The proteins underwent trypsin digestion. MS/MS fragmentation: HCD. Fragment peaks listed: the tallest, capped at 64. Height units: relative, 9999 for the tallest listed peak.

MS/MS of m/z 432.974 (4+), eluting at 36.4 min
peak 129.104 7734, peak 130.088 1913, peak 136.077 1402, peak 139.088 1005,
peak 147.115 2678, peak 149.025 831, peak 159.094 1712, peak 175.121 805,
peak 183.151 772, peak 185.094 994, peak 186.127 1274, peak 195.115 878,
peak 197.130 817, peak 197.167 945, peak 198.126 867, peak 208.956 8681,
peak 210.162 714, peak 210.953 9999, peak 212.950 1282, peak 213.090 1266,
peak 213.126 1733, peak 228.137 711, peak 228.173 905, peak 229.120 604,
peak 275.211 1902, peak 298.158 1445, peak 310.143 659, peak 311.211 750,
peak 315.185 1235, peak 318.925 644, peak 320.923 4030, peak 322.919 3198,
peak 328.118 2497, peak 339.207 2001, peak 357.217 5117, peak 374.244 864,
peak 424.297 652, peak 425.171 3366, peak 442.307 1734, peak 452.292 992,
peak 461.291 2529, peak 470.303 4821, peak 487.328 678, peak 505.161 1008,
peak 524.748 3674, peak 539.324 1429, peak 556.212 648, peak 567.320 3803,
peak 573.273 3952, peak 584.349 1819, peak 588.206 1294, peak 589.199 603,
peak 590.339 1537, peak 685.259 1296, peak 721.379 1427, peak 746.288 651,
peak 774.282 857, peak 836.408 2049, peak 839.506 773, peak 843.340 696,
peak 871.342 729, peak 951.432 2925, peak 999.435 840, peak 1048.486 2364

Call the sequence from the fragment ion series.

Converting the precursor at m/z 432.974 (4+) to neutral mass gives 1727.867 Da.

Stepping through the y ions from the C-terminus, beginning from water plus a proton (19.018):
y1 147.115: +128.097 = K
y2 275.211: +128.096 = K
y3 461.291: +186.080 = W
y4 590.339: +129.048 = E
y5 721.379: +131.040 = M
y6 836.408: +115.029 = D
y7 951.432: +115.024 = D
y8 1048.486: +97.054 = P
The gap from the last y ion to the whole peptide (MH+) is 680.39, which corresponds to an unassigned stretch

In the b series, reading runs from the N-terminus and begins at a proton (1.007):
b2 228.173: +227.166 = perhaps K + V (order unknown)
b3 357.217: +129.044 = E
b4 470.303: +113.086 = L/I
b5 584.349: +114.046 = N

Across the two ladders, b 584.349 to the complement of y 1048.486: 97.05 = P

Result: [227.166 Da]ELNPPDDMEWKK, incomplete where a mass is shown. L is written for L/I.

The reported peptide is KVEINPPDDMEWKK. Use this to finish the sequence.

KV accounts for the 227.166 gap (calc. 227.163).
Its calculated mass is 1727.855 Da, and the precursor gives 1727.867.

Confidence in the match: 99%
Fragment annotation: 129.104 is y1-H2O | 357.217 is b3 | 470.303 is b4 | 573.273 is y9^2 | 567.320 is b5-NH3 | 524.748 is y8^2 | 425.171 is int(PPDD) | 951.432 is y7 | 147.115 is y1 | 461.291 is y3 | 328.118 is int(PDD) | 1048.486 is y8 | 836.408 is y6 | 339.207 is b3-H2O | 130.088 is y1-NH3 | 275.211 is y2 | 584.349 is b5 | 442.307 is a4 | 159.094 is W immonium | 590.339 is y4 | 721.379 is y5 | 685.259 is int(PPDDME) | 588.206 is int(PDDME) | 452.292 is b4-H2O | 228.173 is b2 | 774.282 is int(PDDMEW) | 210.162 is b2-H2O | 310.143 is int(PPD) | 556.212 is int(PPDDM)